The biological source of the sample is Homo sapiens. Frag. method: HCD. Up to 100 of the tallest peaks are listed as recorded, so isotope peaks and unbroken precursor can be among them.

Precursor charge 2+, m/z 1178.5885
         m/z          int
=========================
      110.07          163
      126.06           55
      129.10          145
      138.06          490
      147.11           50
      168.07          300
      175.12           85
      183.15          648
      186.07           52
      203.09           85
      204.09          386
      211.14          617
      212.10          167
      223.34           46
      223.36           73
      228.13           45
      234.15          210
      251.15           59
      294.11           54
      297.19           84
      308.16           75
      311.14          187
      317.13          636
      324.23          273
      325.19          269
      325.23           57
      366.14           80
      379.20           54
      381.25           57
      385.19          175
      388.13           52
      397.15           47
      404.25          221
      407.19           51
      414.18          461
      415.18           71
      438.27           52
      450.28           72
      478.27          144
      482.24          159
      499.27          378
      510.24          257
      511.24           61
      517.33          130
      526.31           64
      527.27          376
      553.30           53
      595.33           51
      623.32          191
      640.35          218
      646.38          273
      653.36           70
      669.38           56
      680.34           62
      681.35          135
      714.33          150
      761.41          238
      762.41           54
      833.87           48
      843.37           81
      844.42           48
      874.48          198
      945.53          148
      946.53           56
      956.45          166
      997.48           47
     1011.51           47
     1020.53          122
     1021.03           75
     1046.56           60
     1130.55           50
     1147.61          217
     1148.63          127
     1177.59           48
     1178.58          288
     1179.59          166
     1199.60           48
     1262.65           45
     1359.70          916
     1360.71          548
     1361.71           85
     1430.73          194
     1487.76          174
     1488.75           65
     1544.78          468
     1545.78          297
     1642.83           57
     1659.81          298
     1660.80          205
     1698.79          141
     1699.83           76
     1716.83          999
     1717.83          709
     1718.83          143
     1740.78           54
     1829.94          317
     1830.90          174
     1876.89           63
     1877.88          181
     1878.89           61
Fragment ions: 129.10 is y(1)-H2O; 147.11 is y(1); 183.15 is int(PI-CO); 203.09 is b(2); 211.14 is int(PI); 212.10 is int(NP); 234.15 is y(2); 317.13 is b(3); 324.23 is int(PII); 325.19 is int(NPI); 381.25 is int(PIIG); 397.15 is b(4)-NH3; 404.25 is y(4); 414.18 is b(4); 415.18 is int(PDTT); 438.27 is int(NPII); 499.27 is a(5); 510.24 is b(5)-NH3; 511.24 is b(5)-NH3 13C; 517.33 is y(5); 527.27 is b(5); 553.30 is int(PIIGN(deam)G); 623.32 is b(6)-NH3; 640.35 is b(6); 646.38 is y(6); 761.41 is y(7); 762.41 is y(7) 13C; 874.48 is y(8); 945.53 is y(9); 946.53 is y(9) 13C; 997.48 is b(11); 1020.53 is y(21)++; 1021.03 is y(21)++ 13C; 1046.56 is y(10); 1147.61 is y(11); 1262.65 is y(12); 1359.70 is y(13); 1360.71 is y(13) 13C; 1361.71 is y(13) 13C2; 1430.73 is y(14); 1487.76 is y(15); 1544.78 is y(16); 1545.78 is y(16) 13C; 1659.81 is y(17); 1716.83 is y(18); 1717.83 is y(18) 13C; 1718.83 is y(18) 13C2
Rank 1: MANPIIGN(deam)GGAPDTTALDELGLSK (confident)
Modifications: deamidation on N8; Chemical formula: C100H166N26O37S; Share of listed intensity explained: 66%; Cleavages seen: 21 of 23; Observed mass: 2355.162 Da; Stretches of unproven order: M1-A2, G21-L22